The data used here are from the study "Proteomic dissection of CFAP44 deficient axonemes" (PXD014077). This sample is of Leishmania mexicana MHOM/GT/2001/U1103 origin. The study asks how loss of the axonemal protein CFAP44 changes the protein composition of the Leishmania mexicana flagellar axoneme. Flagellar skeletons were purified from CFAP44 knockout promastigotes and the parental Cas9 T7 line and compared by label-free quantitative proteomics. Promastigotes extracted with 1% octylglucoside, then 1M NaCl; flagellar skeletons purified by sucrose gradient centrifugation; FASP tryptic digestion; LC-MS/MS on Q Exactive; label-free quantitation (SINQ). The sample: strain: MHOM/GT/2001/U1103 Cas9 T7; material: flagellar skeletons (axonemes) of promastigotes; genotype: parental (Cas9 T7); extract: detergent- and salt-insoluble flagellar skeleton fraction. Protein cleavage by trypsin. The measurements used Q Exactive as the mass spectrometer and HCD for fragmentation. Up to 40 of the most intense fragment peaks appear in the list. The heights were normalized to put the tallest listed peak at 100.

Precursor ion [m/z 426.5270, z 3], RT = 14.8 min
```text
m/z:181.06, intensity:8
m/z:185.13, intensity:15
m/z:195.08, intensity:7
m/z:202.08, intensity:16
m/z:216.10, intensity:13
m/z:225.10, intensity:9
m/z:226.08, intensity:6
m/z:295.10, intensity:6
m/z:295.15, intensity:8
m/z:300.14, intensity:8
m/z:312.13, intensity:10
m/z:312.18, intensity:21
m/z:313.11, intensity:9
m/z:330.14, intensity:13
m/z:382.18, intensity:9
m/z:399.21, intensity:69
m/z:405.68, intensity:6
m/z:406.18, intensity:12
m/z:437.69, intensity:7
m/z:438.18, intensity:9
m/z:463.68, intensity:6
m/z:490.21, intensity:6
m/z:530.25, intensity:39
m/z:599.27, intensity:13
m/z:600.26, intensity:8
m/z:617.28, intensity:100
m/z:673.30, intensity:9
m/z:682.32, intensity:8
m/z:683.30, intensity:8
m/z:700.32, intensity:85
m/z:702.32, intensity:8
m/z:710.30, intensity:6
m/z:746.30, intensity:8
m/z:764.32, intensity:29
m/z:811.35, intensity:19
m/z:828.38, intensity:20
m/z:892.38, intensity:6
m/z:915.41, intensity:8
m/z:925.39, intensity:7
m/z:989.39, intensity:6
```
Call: AINSQM(+15.99)SMSHR
ID confidence: strong, 90%
Modified residues: oxidation on M6
Elemental formula: C49H84N18O18S2
Calculated mass: 1276.5652 Da
Bond coverage: 8 of 10
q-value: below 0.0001
Order not shown by the fragments: A1-I2, H10-R11
Assignments: 617.28 y5 | 700.32 y6-64 | 399.21 y3 | 530.25 y4 | 764.32 y6 | 312.18 y2 | 828.38 y7-64 | 202.08 int. NS | 185.13 b2 | 599.27 y5-18 | 330.14 int. NSQ | 216.10 int. SQ | 312.13 int. NSQ-18 | 438.18 y7-17^2 | 225.10 int. SH | 382.18 y3-17 | 746.30 y6-18 | 915.41 y8-64 | 295.15 y2-17 | 600.26 y5-17 | 300.14 y5-18^2 | 437.69 y7-18^2 | 892.38 y7 | 490.21 y8^2